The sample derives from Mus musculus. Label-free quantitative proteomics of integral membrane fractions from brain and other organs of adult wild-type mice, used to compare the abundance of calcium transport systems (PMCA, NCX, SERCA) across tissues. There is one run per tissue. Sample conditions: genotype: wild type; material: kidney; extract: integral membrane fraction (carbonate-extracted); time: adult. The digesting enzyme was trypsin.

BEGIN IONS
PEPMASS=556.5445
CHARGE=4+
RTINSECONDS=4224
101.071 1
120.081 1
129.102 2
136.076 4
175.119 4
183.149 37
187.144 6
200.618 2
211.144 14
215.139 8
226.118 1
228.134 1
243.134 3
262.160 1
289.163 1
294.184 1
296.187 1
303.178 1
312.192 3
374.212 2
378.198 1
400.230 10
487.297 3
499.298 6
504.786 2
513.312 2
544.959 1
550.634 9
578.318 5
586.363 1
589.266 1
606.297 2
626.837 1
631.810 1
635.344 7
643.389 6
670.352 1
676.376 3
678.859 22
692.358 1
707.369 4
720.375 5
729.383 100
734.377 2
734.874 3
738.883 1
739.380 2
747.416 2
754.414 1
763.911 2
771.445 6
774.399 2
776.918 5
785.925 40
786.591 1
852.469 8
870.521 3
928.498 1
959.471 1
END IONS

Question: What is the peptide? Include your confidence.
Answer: TIYVGHKEPPPGAEAYIPQR (99%)

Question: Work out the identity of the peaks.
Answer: 175.119 = y1, 303.178 = y2, 400.230 = y3, 200.618 = y3++, 513.312 = y4, 676.376 = y5, 747.416 = y6, 374.212 = y6++, 776.918 = y14++, 670.352 = y18+++, 215.139 = b2, 378.198 = b3, 928.498 = b8, 738.883 = b14++, 774.399 = b15++, 187.144 = a2, 101.071 = imm(Q), 136.076 = imm(Y), 739.380 = b14++ M+1
Another precursor seems to contribute: EIVQGVLAQR [z=2] - 243.134 = b2, 487.297 = y4, 643.389 = y6, 771.445 = y7, 870.521 = y8